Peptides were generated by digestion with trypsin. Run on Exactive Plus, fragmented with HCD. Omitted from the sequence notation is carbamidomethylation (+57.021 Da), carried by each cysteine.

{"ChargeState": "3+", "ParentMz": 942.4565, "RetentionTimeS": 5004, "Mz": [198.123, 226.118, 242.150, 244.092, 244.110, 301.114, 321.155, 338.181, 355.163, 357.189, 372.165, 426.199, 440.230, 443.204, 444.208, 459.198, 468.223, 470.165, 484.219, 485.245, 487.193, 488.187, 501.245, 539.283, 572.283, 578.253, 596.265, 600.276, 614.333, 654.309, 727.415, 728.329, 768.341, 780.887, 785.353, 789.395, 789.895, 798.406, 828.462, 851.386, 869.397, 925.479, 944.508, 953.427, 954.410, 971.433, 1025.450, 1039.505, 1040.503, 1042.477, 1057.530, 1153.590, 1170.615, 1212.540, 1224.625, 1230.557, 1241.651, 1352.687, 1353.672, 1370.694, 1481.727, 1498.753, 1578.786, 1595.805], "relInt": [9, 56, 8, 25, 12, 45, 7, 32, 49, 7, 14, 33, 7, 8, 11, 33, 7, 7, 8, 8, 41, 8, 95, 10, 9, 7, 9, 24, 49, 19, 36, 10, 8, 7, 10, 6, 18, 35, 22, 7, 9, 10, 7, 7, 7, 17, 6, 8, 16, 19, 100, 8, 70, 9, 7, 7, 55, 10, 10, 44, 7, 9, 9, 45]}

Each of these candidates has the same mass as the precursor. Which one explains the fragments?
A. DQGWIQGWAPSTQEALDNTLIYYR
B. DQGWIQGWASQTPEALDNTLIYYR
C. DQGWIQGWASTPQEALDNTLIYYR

C - DQGWIQGWASTPQEALDNTLIYYR. The b and y ion matches total 18 for A, 17 for B and 21 for C.

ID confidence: firm, 99%
Peak labels:
y8+ 1057.530
y3+ 501.245
y9+ 1170.615
internal-PQ 226.118
y10+ 1241.651
internal-PQE 355.163
y4+ 614.333
y13+ 1595.805
b3+ 301.114
y11+ 1370.694
b4+ 487.193
y5+ 727.415
y13++ 798.406
internal-PQEA 426.199
a4+ 459.198
y2+ 338.181
b2+ 244.092
b5+ 600.276
y6+ 828.462
b9+ 1042.477
internal-PQEALD 654.309
y13-NH3++ 789.895
b8+ 971.433
y8-NH3+ 1040.503
internal-QGW 372.165
internal-LDNT 444.208
b7+ 785.353
y7-NH3+ 925.479
y11-NH3+ 1353.672
b6+ 728.329
internal-PQEAL 539.283
y11-H2O+ 1352.687
a5+ 572.283
y13-NH3+ 1578.786
y12+ 1498.753
b11-H2O+ 1212.540
internal-PQ-CO 198.123
y9-NH3+ 1153.590
internal-IQ 242.150
y3-NH3+ 484.219
internal-QGWA 443.204
b8-H2O+ 953.427
b8-NH3+ 954.410
y10-NH3+ 1224.625
internal-GWI 357.189
y12-NH3+ 1481.727
y2-NH3+ 321.155
b4-NH3+ 470.165
b11+ 1230.557
b9-NH3+ 1025.450
y13-H2O++ 789.395